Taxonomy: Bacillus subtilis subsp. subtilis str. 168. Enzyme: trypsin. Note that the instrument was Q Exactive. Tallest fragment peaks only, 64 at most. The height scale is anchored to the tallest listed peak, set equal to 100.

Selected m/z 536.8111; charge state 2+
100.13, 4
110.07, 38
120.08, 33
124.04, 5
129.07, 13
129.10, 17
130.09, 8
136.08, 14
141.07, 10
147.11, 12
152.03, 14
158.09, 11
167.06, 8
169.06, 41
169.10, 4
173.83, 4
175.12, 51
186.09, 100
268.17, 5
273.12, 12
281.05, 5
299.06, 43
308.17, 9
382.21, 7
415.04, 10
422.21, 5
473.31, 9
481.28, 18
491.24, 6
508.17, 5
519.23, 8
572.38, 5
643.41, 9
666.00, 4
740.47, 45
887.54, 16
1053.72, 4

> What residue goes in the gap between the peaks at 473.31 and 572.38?
Observed difference: 99.07. Matching residue: valine (V). Residue mass: 99.07.

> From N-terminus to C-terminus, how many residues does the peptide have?
It contains 10 residues.

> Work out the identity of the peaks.
y1 (147.11), y4 (473.31), y5 (572.38), y6 (643.41), y7 (740.47), y8 (887.54), b2 (186.09), y1-H2O (129.10), y1-NH3 (130.09), b2-NH3 (169.06), a2 (158.09), internal PA (169.10), internal PAV (268.17), internal PAVN (382.21), internal PAVNV (481.28), F immonium (120.08)

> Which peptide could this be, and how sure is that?
- GQFPAVNVLK (confidence 0.99)